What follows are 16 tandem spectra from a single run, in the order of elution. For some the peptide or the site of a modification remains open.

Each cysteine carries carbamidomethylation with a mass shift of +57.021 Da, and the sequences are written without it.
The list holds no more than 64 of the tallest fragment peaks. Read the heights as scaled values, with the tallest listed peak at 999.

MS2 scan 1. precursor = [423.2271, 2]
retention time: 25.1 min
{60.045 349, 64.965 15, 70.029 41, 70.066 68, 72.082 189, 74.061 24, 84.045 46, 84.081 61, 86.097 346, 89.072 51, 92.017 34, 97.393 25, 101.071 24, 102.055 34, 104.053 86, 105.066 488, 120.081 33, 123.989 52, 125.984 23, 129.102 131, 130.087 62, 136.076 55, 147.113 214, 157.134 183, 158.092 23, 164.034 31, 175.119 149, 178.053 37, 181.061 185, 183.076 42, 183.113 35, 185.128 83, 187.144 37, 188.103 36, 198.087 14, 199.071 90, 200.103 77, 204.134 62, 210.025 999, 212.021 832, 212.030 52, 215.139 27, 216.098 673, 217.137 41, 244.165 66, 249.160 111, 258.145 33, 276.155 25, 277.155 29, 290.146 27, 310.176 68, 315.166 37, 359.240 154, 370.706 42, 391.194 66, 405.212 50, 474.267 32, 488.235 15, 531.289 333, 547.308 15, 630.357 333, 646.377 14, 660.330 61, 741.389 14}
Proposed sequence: SQVGDAIR 0.85
Bonds covered: 5 of 7
Organism: Porites lobata
Ions assigned:
* 216.098 = b2
* 60.045 = a1
* 86.097 = imm. L/I
* 531.289 = y5
* 630.357 = y6
* 72.082 = imm. V
* 359.240 = y3
* 175.119 = y1
* 199.071 = b2-NH3
* 84.045 = imm. Q-NH3
* 370.706 = y7-H2O(2+)
* 315.166 = b3
* 188.103 = a2
* 474.267 = y4
* 101.071 = imm. Q
* 158.092 = y1-NH3
* 741.389 = y7-NH3
* 198.087 = b2-H2O

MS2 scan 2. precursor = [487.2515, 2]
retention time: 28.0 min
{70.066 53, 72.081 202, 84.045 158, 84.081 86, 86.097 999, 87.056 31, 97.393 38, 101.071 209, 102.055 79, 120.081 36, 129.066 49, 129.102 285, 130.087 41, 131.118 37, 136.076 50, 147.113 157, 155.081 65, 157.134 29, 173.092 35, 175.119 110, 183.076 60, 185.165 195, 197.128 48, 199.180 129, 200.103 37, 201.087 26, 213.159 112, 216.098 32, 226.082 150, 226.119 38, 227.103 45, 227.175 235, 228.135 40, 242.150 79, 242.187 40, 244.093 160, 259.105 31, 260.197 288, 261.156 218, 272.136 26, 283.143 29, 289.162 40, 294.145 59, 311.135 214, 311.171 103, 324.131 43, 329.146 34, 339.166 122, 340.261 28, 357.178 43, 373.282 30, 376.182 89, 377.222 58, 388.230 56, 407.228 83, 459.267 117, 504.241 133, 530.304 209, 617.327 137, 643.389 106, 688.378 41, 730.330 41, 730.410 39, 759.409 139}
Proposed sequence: ENLIQDNK 0.95
Bonds covered: 6 of 7
Organism: Porites lobata
Ions assigned:
* 86.097 = imm. L/I
* 129.102 = y1-H2O
* 261.156 = y2
* 101.071 = imm. Q
* 244.093 = b2
* 84.045 = imm. E-H2O
* 147.113 = y1
* 226.082 = b2-H2O
* 617.327 = y5
* 504.241 = y4
* 339.166 = b3-H2O
* 376.182 = y3
* 84.081 = imm. K-NH3
* 102.055 = a1
* 357.178 = b3
* 130.087 = y1-NH3
* 730.410 = y6
* 216.098 = a2
* 87.056 = imm. N

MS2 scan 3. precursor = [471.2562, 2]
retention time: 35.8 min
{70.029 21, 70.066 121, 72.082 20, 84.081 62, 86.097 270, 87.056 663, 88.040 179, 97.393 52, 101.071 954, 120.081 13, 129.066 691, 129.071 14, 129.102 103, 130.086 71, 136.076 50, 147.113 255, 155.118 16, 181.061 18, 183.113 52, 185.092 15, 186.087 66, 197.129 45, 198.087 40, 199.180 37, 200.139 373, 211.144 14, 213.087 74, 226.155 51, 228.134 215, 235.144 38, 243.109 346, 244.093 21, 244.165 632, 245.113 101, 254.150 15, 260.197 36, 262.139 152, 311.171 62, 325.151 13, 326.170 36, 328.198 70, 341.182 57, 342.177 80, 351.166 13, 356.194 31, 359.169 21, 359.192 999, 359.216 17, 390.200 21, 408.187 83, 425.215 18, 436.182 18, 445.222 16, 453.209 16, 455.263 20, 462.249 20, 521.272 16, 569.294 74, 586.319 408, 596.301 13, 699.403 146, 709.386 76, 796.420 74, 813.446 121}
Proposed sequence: GANINLPDK 0.90
Bonds covered: 6 of 8
Organism: Porites lobata
Ions assigned:
* 359.192 = y3
* 101.071 = a2
* 129.066 = b2
* 87.056 = imm. N
* 586.319 = y5
* 200.139 = int. NI-CO
* 243.109 = b3
* 86.097 = imm. L/I
* 147.113 = y1
* 228.134 = int. NI
* 88.040 = imm. D
* 262.139 = y2
* 699.403 = y6
* 70.066 = imm. P
* 813.446 = y7
* 129.102 = y1-H2O
* 245.113 = y2-NH3
* 342.177 = int. NIN
* 213.087 = int. PD
* 796.420 = y7-NH3
* 569.294 = y5-NH3
* 130.086 = y1-NH3
* 328.198 = a4
* 186.087 = int. AN
* 84.081 = imm. K-NH3
* 341.182 = y3-H2O
* 326.170 = int. LPD
* 356.194 = b4
* 462.249 = p-H2O(2+)
* 455.263 = int. NINL
* 453.209 = b5-NH3
* 185.092 = int. PD-CO
* 211.144 = int. LP

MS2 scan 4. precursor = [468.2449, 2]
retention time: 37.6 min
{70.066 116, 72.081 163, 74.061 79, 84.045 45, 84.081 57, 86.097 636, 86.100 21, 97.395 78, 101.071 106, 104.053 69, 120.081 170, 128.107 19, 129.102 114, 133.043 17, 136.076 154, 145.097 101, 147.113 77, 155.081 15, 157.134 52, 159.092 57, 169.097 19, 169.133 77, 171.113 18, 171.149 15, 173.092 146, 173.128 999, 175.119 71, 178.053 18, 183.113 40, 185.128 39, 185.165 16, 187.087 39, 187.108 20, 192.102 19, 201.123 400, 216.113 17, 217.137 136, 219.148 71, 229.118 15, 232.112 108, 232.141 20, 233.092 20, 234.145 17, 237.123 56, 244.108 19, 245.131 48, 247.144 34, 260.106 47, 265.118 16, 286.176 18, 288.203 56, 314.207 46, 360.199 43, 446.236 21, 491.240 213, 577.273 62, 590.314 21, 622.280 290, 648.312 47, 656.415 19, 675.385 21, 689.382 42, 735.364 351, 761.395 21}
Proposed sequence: TVIMMQGR 0.95
Bonds covered: 6 of 7
Organism: Porites lobata
Ions assigned:
* 173.128 = a2
* 86.097 = imm. L/I
* 201.123 = b2
* 735.364 = y6
* 622.280 = y5
* 491.240 = y4
* 72.081 = imm. V
* 217.137 = int. IM-CO
* 232.112 = int. MQ-CO
* 101.071 = imm. Q
* 74.061 = a1
* 175.119 = y1
* 104.053 = imm. M
* 245.131 = int. IM
* 260.106 = int. MQ
* 314.207 = b3
* 84.045 = imm. Q-NH3
* 360.199 = y3
* 183.113 = b2-H2O
* 232.141 = y2
Likely also present: TALAMGVDR/2 at m/z 467.25, with b2 173.092, b3 286.176, y4 446.236, y5 577.273, y6 648.312, y7 761.395

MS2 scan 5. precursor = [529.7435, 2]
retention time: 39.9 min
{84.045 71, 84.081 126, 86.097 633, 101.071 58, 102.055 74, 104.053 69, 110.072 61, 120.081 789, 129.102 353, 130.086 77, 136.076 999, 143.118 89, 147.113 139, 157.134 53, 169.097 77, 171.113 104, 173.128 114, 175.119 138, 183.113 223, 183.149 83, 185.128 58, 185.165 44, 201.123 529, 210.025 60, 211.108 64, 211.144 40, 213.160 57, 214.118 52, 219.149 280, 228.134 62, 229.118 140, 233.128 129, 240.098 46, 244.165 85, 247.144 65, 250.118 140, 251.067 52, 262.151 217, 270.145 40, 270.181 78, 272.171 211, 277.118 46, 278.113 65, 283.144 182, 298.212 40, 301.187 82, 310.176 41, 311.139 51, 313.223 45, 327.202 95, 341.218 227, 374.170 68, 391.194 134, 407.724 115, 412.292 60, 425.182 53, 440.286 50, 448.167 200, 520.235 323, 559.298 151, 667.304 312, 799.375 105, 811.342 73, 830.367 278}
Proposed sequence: EVYFEESR 0.95
Bonds covered: 6 of 7
Organism: Porites lobata
Ions assigned:
* 136.076 = imm. Y
* 120.081 = imm. F
* 201.123 = a2
* 520.235 = y4
* 667.304 = y5
* 830.367 = y6
* 262.151 = y2
* 283.144 = int. YF-CO
* 229.118 = b2
* 175.119 = y1
* 391.194 = y3
* 102.055 = a1
* 84.045 = imm. E-H2O
* 374.170 = b3-H2O
* 211.108 = b2-H2O
* 311.139 = int. YF
* 277.118 = int. FE

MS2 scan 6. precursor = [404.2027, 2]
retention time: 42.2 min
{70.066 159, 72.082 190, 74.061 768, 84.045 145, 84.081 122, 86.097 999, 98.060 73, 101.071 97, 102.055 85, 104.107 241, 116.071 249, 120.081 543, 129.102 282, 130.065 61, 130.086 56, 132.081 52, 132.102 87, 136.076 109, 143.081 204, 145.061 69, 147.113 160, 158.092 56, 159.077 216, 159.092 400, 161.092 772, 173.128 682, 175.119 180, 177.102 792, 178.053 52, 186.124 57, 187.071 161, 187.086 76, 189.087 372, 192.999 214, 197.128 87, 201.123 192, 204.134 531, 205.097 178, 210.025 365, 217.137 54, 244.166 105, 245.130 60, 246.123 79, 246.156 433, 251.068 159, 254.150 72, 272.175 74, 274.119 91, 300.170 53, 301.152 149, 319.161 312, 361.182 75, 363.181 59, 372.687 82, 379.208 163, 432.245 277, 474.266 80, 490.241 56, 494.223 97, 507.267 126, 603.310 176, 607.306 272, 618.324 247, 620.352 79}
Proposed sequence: GFELDAR 0.85
Bonds covered: 5 of 6
Organism: Porites lobata
Ions assigned:
* 86.097 = imm. L/I
* 177.102 = a2
* 120.081 = imm. F
* 246.156 = y2
* 175.119 = y1
* 205.097 = b2
* 603.310 = y5
* 84.045 = imm. E-H2O
* 102.055 = imm. E
* 474.266 = y4
* 187.086 = b2-H2O
* 361.182 = y3
* 158.092 = y1-NH3

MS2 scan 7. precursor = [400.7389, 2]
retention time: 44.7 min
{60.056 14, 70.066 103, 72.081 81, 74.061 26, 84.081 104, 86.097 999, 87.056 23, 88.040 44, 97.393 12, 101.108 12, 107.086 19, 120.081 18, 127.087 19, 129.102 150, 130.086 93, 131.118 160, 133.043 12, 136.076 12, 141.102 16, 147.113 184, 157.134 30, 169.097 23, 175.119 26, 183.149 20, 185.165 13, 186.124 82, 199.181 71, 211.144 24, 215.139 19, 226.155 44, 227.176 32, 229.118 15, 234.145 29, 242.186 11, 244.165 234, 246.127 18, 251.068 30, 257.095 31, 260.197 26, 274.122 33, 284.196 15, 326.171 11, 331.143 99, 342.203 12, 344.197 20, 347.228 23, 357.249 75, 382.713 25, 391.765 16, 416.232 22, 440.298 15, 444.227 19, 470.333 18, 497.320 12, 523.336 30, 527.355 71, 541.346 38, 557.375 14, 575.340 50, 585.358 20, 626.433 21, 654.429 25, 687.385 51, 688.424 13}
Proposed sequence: LCGLLPK 0.90
Bonds covered: 6 of 6
Organism: Porites lobata
Ions assigned:
* 86.097 = imm. L/I
* 244.165 = y2
* 147.113 = y1
* 129.102 = y1-H2O
* 84.081 = imm. K-NH3
* 70.066 = imm. P
* 331.143 = b3
* 130.086 = y1-NH3
* 357.249 = y3
* 199.181 = int. LL-CO
* 527.355 = y5
* 687.385 = y6
* 226.155 = y2-H2O
* 274.122 = b2
* 227.176 = int. LL
* 211.144 = int. LP
* 416.232 = a4
* 183.149 = int. LP-CO
* 344.197 = y6(2+)
* 444.227 = b4
* 246.127 = a2
* 470.333 = y4
* 284.196 = int. GLL
* 101.108 = imm. K
* 133.043 = imm. C(cam)

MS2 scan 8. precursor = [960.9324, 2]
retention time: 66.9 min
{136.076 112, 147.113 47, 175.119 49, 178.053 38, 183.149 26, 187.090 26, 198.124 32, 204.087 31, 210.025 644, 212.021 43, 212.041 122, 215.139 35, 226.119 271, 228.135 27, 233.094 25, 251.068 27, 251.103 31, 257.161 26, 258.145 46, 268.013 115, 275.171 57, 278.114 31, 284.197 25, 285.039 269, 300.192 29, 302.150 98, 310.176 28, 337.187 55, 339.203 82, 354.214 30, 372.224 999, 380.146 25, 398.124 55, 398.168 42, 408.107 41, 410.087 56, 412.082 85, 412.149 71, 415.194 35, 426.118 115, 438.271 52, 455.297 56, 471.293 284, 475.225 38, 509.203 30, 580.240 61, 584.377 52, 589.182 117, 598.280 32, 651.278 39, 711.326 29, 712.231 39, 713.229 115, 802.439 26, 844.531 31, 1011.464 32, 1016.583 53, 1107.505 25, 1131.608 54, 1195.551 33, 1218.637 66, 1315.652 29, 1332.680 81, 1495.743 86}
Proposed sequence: unidentified

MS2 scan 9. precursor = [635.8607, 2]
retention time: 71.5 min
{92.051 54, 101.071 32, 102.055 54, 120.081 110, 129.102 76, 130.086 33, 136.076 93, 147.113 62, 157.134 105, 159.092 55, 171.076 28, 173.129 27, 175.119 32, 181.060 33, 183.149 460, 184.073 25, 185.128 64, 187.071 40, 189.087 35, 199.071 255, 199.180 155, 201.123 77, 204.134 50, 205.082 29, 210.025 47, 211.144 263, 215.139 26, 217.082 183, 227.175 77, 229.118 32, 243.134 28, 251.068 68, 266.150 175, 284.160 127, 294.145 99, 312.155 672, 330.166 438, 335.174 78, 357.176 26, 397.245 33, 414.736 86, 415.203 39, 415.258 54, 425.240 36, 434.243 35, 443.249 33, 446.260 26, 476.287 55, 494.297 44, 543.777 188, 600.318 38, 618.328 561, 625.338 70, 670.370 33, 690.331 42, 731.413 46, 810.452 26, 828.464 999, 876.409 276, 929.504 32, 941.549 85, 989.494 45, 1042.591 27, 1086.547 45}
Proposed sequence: ESLLPLPSVMGK 0.99
Bonds covered: 9 of 11
Organism: Porites lobata
Ions assigned:
* 828.464 = y8
* 312.155 = b3-H2O
* 618.328 = y6
* 183.149 = int. LP-CO
* 330.166 = b3
* 211.144 = int. LP
* 199.071 = b2-H2O
* 217.082 = b2
* 266.150 = int. PSV-H2O
* 199.180 = int. LL-CO
* 284.160 = int. PSV
* 414.736 = y8(2+)
* 941.549 = y9
* 335.174 = y3
* 227.175 = int. LL
* 201.123 = int. SL
* 129.102 = y1-H2O
* 625.338 = int. PLPSVM
* 147.113 = y1
* 415.258 = a4
* 102.055 = a1
* 204.134 = y2
* 731.413 = y7
* 494.297 = int. PLPSV
* 415.203 = int. PSVM
* 600.318 = y6-H2O
* 425.240 = b4-H2O
* 434.243 = y4
* 189.087 = a2
* 397.245 = int. LPSV
* 443.249 = b4
* 130.086 = y1-NH3
* 173.129 = int. SL-CO
* 810.452 = y8-H2O
Likely also present: LAPIWDELGEK/2 at m/z 635.84, with b2 185.128, y4 446.260, y6 690.331, y7 876.409, y8 989.494, y9 1086.547

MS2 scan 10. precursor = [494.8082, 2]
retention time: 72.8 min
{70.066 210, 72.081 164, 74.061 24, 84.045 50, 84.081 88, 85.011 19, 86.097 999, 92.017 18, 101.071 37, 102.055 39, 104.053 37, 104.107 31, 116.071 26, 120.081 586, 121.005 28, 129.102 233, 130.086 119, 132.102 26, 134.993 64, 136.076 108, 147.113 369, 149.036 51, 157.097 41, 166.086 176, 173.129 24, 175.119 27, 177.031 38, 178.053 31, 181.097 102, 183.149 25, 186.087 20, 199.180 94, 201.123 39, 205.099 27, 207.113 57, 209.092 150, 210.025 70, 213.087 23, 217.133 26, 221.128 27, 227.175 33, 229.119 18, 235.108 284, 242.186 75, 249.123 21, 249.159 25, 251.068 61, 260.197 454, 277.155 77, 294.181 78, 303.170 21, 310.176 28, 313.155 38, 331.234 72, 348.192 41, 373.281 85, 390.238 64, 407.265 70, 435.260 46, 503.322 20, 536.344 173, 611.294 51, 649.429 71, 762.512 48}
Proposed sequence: EPLLYLLK 0.98
Bonds covered: 6 of 7
Organism: Porites lobata
Ions assigned:
* 86.097 = imm. L/I
* 260.197 = y2
* 147.113 = y1
* 129.102 = y1-H2O
* 70.066 = imm. P
* 536.344 = y4
* 209.092 = b2-H2O
* 130.086 = y1-NH3
* 136.076 = imm. Y
* 199.180 = int. LL-CO
* 84.081 = imm. K-NH3
* 373.281 = y3
* 277.155 = int. LY
* 242.186 = y2-H2O
* 649.429 = y5
* 390.238 = int. LLY
* 84.045 = imm. E-H2O
* 762.512 = y6
* 435.260 = b4-H2O
* 102.055 = a1
* 227.175 = int. LL
* 249.159 = int. LY-CO
* 503.322 = int. LLYL

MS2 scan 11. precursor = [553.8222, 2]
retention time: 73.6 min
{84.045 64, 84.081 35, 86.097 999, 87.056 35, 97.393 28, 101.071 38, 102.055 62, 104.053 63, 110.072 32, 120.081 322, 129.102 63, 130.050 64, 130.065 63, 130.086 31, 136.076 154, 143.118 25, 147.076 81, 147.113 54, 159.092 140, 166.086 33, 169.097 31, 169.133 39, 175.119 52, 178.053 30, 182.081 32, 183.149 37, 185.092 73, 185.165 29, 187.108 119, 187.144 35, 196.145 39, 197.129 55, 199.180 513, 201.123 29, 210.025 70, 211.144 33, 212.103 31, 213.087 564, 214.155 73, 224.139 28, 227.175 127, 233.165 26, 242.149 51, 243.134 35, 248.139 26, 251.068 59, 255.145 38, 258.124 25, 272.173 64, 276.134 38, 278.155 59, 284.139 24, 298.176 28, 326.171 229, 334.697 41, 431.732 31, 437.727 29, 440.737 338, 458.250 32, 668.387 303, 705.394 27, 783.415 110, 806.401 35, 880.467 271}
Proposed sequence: LLPDLPWPR 0.98
Bonds covered: 7 of 8
Organism: Porites lobata
Ions assigned:
* 86.097 = imm. L/I
* 213.087 = int. PD
* 199.180 = a2
* 440.737 = y7(2+)
* 668.387 = y5
* 880.467 = y7
* 326.171 = int. LPD
* 159.092 = imm. W
* 227.175 = b2
* 783.415 = y6
* 185.092 = int. PD-CO
* 272.173 = y2
* 278.155 = y4(2+)
* 175.119 = y1
* 334.697 = y5(2+)
* 255.145 = y2-NH3
* 183.149 = int. LP-CO
* 211.144 = int. LP
* 458.250 = y3
* 431.732 = y7-H2O(2+)
* 284.139 = int. PW

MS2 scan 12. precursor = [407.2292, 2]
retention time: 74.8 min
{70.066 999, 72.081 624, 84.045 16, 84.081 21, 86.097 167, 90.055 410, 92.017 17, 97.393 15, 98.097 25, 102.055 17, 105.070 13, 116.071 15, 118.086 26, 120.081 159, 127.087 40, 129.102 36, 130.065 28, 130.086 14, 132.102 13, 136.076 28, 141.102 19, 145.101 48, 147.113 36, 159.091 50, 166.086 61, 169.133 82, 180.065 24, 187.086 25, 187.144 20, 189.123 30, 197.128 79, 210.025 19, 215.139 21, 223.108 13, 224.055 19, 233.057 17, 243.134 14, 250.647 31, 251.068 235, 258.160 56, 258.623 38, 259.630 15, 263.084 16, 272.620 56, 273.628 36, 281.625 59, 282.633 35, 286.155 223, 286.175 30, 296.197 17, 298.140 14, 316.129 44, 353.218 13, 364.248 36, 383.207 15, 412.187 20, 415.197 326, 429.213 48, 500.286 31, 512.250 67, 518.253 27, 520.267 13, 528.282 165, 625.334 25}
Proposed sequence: none found

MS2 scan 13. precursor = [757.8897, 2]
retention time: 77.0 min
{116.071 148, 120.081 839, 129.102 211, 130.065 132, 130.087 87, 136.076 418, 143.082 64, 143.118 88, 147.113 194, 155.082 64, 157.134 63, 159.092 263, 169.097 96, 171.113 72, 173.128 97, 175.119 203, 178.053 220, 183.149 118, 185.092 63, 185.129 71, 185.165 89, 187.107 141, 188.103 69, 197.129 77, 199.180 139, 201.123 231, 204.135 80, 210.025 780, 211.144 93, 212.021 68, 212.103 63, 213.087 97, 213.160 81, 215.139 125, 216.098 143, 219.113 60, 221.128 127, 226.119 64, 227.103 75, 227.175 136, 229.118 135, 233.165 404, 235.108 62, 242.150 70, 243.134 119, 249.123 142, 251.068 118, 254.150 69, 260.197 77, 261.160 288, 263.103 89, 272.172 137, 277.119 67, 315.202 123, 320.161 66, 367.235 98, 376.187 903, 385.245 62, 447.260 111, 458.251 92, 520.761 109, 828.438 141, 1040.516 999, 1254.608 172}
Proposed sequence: LFDVPDQIEWPR 0.80
Ions assigned:
* 1040.516 = y8
* 376.187 = b3
* 120.081 = imm. F
* 233.165 = a2
* 261.160 = b2
* 159.092 = imm. W
* 175.119 = y1
* 1254.608 = y10
* 828.438 = y6
* 272.172 = y2
* 215.139 = int. IE-CO
* 243.134 = int. IE
* 520.761 = y8(2+)
* 213.087 = int. PD
* 458.251 = y3
* 263.103 = int. FD
* 197.129 = int. VP
* 242.150 = int. QI
* 185.092 = int. PD-CO
* 235.108 = int. FD-CO

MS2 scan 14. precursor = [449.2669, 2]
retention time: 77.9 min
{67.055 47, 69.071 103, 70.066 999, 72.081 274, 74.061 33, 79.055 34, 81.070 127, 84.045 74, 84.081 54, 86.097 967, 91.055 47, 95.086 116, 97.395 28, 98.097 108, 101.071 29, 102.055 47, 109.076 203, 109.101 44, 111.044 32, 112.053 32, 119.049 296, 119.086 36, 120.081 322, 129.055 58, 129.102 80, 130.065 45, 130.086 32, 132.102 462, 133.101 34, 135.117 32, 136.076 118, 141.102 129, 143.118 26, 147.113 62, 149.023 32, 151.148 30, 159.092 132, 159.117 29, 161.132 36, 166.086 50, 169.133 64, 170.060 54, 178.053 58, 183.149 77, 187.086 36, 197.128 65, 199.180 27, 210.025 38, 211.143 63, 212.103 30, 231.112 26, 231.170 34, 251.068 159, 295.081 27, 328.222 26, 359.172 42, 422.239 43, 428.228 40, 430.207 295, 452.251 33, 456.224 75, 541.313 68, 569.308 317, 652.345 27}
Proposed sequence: not identified

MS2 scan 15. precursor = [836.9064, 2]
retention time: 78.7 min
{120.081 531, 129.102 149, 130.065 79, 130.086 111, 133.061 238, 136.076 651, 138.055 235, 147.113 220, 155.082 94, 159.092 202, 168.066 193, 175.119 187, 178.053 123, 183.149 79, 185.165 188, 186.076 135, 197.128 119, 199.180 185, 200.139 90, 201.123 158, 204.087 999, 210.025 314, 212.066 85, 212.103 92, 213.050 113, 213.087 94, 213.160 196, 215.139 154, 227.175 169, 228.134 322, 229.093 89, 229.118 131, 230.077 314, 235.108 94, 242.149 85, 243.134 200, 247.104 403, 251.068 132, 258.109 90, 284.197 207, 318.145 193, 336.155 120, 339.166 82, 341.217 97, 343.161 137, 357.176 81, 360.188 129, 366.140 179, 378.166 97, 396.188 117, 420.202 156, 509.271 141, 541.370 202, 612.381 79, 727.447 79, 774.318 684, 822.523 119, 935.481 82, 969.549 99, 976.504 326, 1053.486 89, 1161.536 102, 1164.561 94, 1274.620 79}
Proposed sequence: not identified

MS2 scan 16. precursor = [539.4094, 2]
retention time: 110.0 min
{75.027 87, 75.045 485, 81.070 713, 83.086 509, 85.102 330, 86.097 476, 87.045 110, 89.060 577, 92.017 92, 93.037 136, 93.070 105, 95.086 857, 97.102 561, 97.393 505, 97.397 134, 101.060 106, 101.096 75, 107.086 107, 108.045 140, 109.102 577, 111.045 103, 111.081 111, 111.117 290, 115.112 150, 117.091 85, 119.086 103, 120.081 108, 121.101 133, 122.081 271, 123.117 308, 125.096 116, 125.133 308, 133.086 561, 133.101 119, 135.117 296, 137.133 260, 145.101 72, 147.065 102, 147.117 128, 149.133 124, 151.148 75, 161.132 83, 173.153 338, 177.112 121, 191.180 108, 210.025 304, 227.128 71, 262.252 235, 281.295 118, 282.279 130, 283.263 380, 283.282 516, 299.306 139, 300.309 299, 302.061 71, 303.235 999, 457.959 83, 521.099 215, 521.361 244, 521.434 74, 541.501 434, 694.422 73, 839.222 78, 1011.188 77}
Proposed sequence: unidentified

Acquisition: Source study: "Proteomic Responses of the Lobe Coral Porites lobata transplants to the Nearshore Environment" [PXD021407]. The sample is from Porites lobata. Recorded for this sample: material: coral fragment; extract: host S9 post-mitochondrial protein fraction, tryptic digest. Proteolysis was carried out with trypsin. Data were collected with HCD fragmentation on Q Exactive.